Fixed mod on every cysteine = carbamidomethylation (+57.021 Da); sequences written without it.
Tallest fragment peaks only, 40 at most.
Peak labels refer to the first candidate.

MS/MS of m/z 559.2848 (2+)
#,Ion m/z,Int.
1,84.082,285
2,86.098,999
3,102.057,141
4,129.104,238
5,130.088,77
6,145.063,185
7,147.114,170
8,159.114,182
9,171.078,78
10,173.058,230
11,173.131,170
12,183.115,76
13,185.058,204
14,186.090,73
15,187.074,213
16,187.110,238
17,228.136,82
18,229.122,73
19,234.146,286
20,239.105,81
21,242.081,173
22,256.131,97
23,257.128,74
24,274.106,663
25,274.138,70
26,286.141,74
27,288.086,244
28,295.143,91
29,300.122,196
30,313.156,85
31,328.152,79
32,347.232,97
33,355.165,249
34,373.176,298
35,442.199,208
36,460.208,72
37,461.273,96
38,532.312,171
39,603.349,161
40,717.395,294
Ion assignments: y1 at 147.11 | y2 at 234.15 | y3 at 347.23 | y4 at 461.27 | y5 at 532.31 | y6 at 603.35 | y7 at 717.40 | b3 at 288.09 | y1-H2O at 129.10 | y1-NH3 at 130.09 | internal NAA at 257.13 | internal N[Deamidated]GI at 286.14 | Imm-K-NH3 at 84.08 | Imm-L/I at 86.10
Putative IDs: {"N[Deamidated]N[Deamidated]GINAANLSK": "98%"}
Cleavages seen: 8 of 10; Measured neutral mass: 1116.555 Da; Order taken from the database: N1-G3

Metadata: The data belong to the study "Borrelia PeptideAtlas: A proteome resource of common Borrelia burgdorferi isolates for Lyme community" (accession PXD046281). Sample from Borreliella burgdorferi. Conditions of this sample: strain: B31; time: stationary phase; method: Q Exactive.